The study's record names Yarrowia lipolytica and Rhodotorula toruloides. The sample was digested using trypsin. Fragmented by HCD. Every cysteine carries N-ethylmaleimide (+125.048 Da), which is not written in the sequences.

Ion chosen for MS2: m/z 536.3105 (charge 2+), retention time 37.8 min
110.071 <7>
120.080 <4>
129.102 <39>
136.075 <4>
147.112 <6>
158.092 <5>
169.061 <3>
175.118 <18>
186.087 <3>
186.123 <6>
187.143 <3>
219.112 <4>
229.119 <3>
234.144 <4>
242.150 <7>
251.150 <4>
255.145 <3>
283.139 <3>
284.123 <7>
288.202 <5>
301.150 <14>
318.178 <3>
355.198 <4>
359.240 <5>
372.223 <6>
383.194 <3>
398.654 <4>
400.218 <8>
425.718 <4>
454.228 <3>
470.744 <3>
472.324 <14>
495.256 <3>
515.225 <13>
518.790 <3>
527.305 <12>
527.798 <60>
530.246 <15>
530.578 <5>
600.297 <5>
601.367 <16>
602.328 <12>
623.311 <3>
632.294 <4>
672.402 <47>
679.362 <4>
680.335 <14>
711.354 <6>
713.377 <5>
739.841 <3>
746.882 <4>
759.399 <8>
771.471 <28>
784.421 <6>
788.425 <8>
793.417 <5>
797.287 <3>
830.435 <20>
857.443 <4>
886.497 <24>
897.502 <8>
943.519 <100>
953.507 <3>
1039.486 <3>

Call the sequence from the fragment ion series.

The precursor at m/z 536.3105, charge 2+, has a neutral mass of 1070.606 Da.

Reading the y ions from the C-terminus, with water plus a proton (19.018) as the start:
y1 175.118: +156.100 = R
y2 288.202: +113.084 = L/I
y3 359.240: +71.038 = A
y4 472.324: +113.084 = L/I
y5 601.367: +129.043 = E
y6 672.402: +71.035 = A
y7 771.471: +99.069 = V
y8 886.497: +115.026 = D
y9 943.519: +57.022 = G
MH+ minus the last y ion: 128.09 = K

Beginning at a proton (1.007), read the b ions from the N-terminus:
b2 186.123: +185.116 = a gap consistent with G + K
b3 301.150: +115.027 = D
b4 400.218: +99.068 = V
b6 600.297: +200.079 = a gap consistent with A + E
b7 713.377: +113.080 = L/I
b8 784.421: +71.044 = A
b9 897.502: +113.081 = L/I
MH+ - H2O - last b ion: 156.10 = R

Match = KGDVAELAIR, mass (calc.) = 1070.608 Da. The mass differences alone cannot distinguish L from I.

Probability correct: 0.99
Annotation: y1 175.118 | y2 288.202 | y3 359.240 | y4 472.324 | y5 601.367 | y6 672.402 | y7 771.471 | y8 886.497 | y9 943.519 | b2 186.123 | b3 301.150 | b4 400.218 | b6 600.297 | b7 713.377 | b8 784.421 | b9 897.502 | y1-NH3 158.092 | b3-H2O 283.139 | b3-NH3 284.123 | b4-NH3 383.194 | b5-NH3 454.228 | a4 372.223 | precursor-H2O²⁺ 527.305 | precursor-NH3²⁺ 527.798